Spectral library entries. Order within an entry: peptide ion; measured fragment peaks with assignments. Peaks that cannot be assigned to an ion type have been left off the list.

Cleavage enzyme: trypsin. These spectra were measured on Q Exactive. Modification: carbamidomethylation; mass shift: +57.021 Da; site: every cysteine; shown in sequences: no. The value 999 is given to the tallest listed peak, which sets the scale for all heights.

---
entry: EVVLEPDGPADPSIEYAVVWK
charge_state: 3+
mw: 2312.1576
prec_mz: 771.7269
peak_list:
  - [201.124, 283, "a2"]
  - [229.118, 346, "b2"]
  - [284.126, 198, "int(PAD)"]
  - [310.177, 120, "b3-H2O"]
  - [328.187, 341, "b3"]
  - [333.194, 378, "y2"]
  - [341.147, 170, "int(DGPA)"]
  - [432.263, 203, "y3"]
  - [441.275, 114, "b4"]
  - [463.224, 115, "int(EYAV)"]
  - [553.228, 999, "int(PDGPAD)"]
  - [570.321, 181, "b5"]
  - [596.329, 270, "y10^2"]
  - [602.373, 183, "y5"]
  - [661.324, 125, "int(PSIEYA)"]
  - [765.440, 205, "y6"]
  - [872.445, 132, "y16^2"]
  - [877.449, 138, "y7-NH3"]
  - [894.475, 427, "y7"]
  - [1007.557, 223, "y8"]
  - [1094.593, 225, "y9"]
  - [1191.643, 619, "y10"]
  - [1306.666, 140, "y11"]
Reliability: secure

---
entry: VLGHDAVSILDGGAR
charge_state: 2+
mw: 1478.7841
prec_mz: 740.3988
peak_list:
  - [110.072, 290, "immonium H"]
  - [167.094, 77, "int(GH-CO)"]
  - [175.120, 144, "y1"]
  - [185.166, 537, "a2"]
  - [195.089, 200, "int(GH)"]
  - [201.124, 40, "int(SI)"]
  - [213.161, 211, "b2"]
  - [253.094, 77, "int(HD)"]
  - [270.181, 47, "b3"]
  - [310.116, 220, "int(GHD)"]
  - [360.200, 569, "y4"]
  - [379.246, 201, "a4"]
  - [381.152, 139, "int(GHDA)"]
  - [407.240, 217, "b4"]
  - [423.201, 72, "int(LGHD)"]
  - [475.227, 78, "y5"]
  - [522.269, 257, "b5"]
  - [588.314, 266, "y6"]
  - [593.309, 334, "b6"]
  - [605.815, 485, "y12^2"]
  - [625.320, 122, "y13-H2O^2"]
  - [634.325, 636, "y13^2"]
  - [690.871, 326, "y14^2"]
  - [692.372, 211, "b7"]
  - [701.395, 182, "y7"]
  - [731.386, 176, "precursor-H2O^2"]
  - [788.428, 999, "y8"]
  - [887.498, 495, "y9"]
  - [958.528, 570, "y10"]
  - [1073.559, 903, "y11"]
  - [1267.652, 380, "y13"]
Reliability: secure